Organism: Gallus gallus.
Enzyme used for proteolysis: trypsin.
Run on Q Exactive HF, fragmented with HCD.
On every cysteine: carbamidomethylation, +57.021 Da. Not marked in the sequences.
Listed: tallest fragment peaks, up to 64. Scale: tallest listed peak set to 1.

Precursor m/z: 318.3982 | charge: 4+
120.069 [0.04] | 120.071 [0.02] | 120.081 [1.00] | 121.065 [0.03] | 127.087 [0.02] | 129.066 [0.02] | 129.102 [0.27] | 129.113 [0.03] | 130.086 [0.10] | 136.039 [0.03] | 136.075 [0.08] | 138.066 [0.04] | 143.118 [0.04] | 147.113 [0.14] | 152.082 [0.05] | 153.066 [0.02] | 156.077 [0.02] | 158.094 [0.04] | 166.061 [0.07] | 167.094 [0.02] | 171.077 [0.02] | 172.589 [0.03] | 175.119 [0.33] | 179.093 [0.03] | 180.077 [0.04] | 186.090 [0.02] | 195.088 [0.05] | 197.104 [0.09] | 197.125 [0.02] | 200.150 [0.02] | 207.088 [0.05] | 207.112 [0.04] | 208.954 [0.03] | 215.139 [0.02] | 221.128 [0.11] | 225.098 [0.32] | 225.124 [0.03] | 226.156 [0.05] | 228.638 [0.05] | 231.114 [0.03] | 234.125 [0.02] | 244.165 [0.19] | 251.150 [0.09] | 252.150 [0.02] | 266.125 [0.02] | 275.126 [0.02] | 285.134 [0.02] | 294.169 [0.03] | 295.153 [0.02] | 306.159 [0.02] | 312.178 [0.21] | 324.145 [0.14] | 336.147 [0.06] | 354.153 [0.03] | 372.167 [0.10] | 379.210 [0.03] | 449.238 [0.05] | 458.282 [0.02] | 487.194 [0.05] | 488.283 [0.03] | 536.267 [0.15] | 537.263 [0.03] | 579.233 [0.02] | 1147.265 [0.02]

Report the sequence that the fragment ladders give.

Precursor m/z 318.3982, charge 4+, neutral mass 1269.564 Da.

y series, read from the C-terminus, beginning at water plus a proton (19.018):
y1 175.119: +156.101 = R
y2 312.178: +137.059 = H
y3 449.238: +137.060 = H
y4 536.267: +87.029 = S
Gap between the last y ion and the whole peptide (MH+): 734.30 = an unread stretch

b series, N-terminal end first, starting from the mass of a proton (1.007):
b2 225.098: +224.091 = a gap that fits H + S (order open)
b3 372.167: +147.069 = F
b4 487.194: +115.027 = D

Across the two ladders, b 487.194 to the complement of y 536.267: 248.12 = a gap that fits F + T (order open)

What the steps support is <224.091>FD<248.12>SHHR; they leave the rest open.

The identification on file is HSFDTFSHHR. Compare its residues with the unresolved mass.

The gap of 224.091 is HS, calculated 224.091.
The gap of 248.12 is TF, calculated 248.116.
Calculated mass 1269.564 Da; observed 1269.564 Da.

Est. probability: 99%
Identified fragments: Imm-F 120.081; Imm-R 129.113; y1-NH3 158.094; y1 175.119; a2 197.104; b2-H2O 207.088; b2 225.098; y3++ 225.124; internal-HH 275.126; y2-H2O 294.169; y2-NH3 295.153; y2 312.178; b3-H2O 354.153; b3 372.167; y3 449.238; b4 487.194; y4 536.267